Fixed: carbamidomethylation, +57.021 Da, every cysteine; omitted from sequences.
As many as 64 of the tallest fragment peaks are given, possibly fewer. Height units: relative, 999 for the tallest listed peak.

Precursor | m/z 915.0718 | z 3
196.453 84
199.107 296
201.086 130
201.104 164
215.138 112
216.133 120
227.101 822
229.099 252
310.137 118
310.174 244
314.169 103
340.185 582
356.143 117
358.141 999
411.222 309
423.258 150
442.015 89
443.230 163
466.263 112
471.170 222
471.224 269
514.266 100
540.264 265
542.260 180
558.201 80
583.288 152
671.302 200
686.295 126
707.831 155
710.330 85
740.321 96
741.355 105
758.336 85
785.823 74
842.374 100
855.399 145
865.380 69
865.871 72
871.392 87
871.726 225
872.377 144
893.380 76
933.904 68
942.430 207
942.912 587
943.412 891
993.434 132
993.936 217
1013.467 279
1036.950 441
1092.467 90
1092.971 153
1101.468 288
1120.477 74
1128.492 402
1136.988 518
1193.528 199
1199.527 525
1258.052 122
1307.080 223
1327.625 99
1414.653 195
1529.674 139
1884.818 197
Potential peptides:
- MPELAESTPEEDSKADASNSACLYK	high
Mods: only the fixed ones; Theoretical neutral mass: 2742.2000 Da; Precursor error: -2.4 ppm; Bond coverage: 20 of 24; Protein: Macrophage-capping protein (CAPG, A0A671VU84); Location: 241-265; Protein's organism: Sparus aurata; Measured neutral mass: 2742.194 Da; Order taken from the database: P9-E11, S20-A21, Y24-K25
Assignments: b3 358.141, y17^2 isotope 943.412, int. PE 227.101, y17^2 942.912, int. PEL 340.185, y11 1199.527, y21^2 1136.988, y19^2 1036.950, y10 1128.492, int. PELA 411.222, int. TP 199.107, y20^2 1101.468, y9 1013.467, b4 471.224, int. PELAE 540.264, b2 229.099, y2 310.174, y24^3 isotope 871.726, int. PEED 471.170, y18^2 isotope 993.936, y8 942.430, b6 671.302, y22^2 1193.528, y17 1884.818, y13 1414.653, b5 542.260, a2 201.104, a4 443.230, y13^2 707.831, y20-18^2 isotope 1092.971, y4 583.288, y3 423.258, y7 855.399, y14 1529.674, y18^2 993.434, int. AE 201.086, int. PEEDSK 686.295, y23^2 1258.052, int. SK 216.133, int. PEE 356.143, y6 741.355, int. ELA 314.169, a5 514.266, y12 1327.625, b7-18 740.321, y20-18^2 1092.467, y24^3 871.392, b7 758.336, int. PEEDS 558.201, b16^2 865.871, y17-18^2 933.904

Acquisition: The sample was prepared from Sparus aurata. Recorded for this sample: material: skin mucus; treatment: hypoxia. Proteins were proteolysed with trypsin. MS instrument: Q Exactive.